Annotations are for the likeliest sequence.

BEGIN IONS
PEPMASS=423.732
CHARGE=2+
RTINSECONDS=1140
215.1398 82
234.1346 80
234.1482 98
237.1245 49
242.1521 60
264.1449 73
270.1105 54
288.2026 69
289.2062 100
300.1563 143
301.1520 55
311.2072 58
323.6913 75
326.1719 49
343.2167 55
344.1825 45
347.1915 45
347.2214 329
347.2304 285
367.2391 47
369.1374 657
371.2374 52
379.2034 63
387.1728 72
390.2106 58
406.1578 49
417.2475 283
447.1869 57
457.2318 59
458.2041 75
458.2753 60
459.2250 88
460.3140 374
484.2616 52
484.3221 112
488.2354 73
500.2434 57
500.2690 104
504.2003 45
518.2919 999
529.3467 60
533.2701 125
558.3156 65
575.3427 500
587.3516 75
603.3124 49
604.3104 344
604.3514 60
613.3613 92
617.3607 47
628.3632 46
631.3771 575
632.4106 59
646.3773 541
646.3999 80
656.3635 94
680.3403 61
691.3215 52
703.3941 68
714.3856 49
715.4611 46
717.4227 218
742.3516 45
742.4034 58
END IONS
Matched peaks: {"y_2+ +SK": 234.1482, "y_3+ +L": 347.2304, "y_4+ +L": 460.3140, "y_5+ +D": 575.3427, "y_6+ +A": 646.3773, "y_6++": 323.6913, "y_7+ +A": 717.4227, "b_5+": 500.2434, "y_5-NH3+": 558.3156, "y_6-H2O+": 628.3632, "b_4-H2O+": 369.1374, "int ADL": 300.1563}
Ranking:
#1 EAADLLSK, probability 99%
PTMs: none
Calculated mass: 845.4494 Da
Intensity explained: 35%
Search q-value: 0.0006
From protein: aldehyde dehydrogenase (NAD(+)) (BruAb2_0325, Q579C7)
Taxon: Brucella abortus
Precursor neutral mass: 845.449 Da
Probably co-isolated: AAVAWEAK/2 at m/z 423.23, with b_3+ 242.1521, y_3+ 347.1915, y_4+ 533.2701, y_5+ 604.3104

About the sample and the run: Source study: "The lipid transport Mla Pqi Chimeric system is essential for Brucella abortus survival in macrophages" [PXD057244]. The sample was prepared from Brucella abortus. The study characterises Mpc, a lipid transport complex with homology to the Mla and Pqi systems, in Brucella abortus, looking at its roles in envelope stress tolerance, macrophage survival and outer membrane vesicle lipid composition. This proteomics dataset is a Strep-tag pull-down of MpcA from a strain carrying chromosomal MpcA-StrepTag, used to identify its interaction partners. Experimental condition: material: cell lysate; extract: Strep-tag affinity pull-down of MpcA (MagStrep XT beads). Digested with trypsin. Recorded on timsTOF Pro.